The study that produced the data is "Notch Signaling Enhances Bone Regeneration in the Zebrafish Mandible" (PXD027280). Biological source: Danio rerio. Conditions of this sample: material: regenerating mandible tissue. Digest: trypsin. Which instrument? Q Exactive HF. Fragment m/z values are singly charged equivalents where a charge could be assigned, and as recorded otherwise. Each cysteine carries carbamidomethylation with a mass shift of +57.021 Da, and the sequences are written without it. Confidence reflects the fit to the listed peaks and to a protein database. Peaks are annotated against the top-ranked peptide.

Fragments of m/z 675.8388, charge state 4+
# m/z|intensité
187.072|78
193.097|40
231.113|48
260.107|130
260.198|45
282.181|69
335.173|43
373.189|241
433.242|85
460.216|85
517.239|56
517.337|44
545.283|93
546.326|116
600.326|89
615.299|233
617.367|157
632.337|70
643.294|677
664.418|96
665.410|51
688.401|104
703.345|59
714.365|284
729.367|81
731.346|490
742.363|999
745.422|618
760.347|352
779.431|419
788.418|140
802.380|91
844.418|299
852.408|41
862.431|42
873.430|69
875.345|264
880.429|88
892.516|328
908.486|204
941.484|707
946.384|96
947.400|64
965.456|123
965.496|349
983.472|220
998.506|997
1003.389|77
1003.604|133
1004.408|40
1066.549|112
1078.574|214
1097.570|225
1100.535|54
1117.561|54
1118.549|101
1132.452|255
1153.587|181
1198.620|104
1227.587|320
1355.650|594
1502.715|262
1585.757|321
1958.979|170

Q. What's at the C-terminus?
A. K, that is, lysine.

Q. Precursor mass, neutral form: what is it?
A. 2699.326 Da, calculated as (m/z − 1.00728) × 4.

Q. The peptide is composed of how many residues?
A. Peptide length = 25 residues.

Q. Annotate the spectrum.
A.
mz,ion
545.28,y5
731.35,y7 +GE
941.48,y9 +PL
998.51,y10 +G
1097.57,y11 +V
1198.62,y12 +T
1958.98,y19
643.29,b5
742.36,b6 +V
983.47,b9 +PGS
1227.59,b11 +PF
1355.65,b12 +Q
1502.72,b13 +F
802.38,b14++ +T
880.43,b16++ +VG
965.46,b9-H2O
1585.76,b14-H2O
615.30,a5
714.37,a6
187.07,internal GE
373.19,internal PFQ
460.22,internal SPFQ

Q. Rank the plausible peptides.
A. YRGEHVPGSPFQFTVGPLGEGGFHK
ID confidence: firm, 99%